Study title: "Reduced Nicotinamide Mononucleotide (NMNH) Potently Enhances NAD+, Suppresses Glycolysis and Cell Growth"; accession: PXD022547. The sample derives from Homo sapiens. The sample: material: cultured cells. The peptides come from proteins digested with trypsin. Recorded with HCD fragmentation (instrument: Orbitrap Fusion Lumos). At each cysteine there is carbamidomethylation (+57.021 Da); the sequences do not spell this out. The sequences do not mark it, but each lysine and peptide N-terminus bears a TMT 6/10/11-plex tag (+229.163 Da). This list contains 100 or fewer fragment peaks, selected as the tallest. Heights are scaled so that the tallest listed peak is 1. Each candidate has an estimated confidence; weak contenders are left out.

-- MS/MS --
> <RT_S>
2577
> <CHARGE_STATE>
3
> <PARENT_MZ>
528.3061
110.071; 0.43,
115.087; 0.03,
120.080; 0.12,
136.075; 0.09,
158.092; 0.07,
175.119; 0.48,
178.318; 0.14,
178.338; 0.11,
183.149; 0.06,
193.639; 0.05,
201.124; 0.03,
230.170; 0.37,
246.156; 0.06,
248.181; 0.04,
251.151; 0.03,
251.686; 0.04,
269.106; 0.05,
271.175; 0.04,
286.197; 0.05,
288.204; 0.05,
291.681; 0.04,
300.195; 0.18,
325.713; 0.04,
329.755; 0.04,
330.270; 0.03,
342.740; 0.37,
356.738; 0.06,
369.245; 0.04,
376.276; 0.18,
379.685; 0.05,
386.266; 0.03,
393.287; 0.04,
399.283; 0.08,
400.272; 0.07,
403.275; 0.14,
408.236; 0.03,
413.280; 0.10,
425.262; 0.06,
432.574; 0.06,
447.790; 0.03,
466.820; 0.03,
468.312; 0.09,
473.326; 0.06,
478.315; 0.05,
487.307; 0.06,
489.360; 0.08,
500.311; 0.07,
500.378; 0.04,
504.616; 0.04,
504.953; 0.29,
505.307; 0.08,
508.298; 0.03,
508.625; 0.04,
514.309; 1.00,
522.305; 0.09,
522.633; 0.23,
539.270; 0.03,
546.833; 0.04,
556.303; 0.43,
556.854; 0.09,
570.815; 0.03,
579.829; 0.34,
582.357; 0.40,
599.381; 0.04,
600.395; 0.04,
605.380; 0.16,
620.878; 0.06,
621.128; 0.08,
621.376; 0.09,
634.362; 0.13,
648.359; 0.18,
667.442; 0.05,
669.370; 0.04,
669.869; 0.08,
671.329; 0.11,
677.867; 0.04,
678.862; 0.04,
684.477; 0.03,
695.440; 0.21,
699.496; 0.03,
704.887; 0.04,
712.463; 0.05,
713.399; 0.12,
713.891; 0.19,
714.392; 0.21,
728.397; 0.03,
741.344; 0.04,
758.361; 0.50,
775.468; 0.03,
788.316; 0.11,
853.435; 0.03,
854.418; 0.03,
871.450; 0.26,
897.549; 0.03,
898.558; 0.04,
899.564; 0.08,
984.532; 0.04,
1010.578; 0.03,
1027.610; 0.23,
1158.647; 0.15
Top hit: RVNILSDMHLR [confident, 99%]
Formula: C65[13C]4H120N21[15N]O18S
Calculated mass: 1581.8976 Da
Mass error: -0.7 ppm
Bond coverage: 9 of 10
Order not shown by the fragments: V2-N3
Peak assignments: b7^2 514.31; y6 758.36; y1 175.12; y4 556.30; Imm-H 110.07; b3-NH3 582.36; cleaved tag 230.17; b8^2 579.83; y7 871.45; precursor-NH3^3 522.63; b7 1027.61; b4-NH3 695.44; b3^2 300.20; b9^2 648.36; b8 1158.65; y5 671.33; b5^2 413.28; precursor-H2O^3 522.31; b2-NH3 468.31; b7-H2O^2 505.31; y1-NH3 158.09; b4^2 356.74; y3 425.26; b1^2 193.64; y2 288.20; b4 712.46; y6^2 379.69; internal MH 269.11; y2-NH3 271.18; b3 599.38; b3-NH3^2 291.68; y8 984.53; y6-NH3 741.34; y4-NH3 539.27; internal LS 201.12; b1 386.27; y3-NH3 408.24; b7-NH3 1010.58; internal HL 251.15; y7-H2O 853.44; y7-NH3 854.42; b6-H2O^2 447.79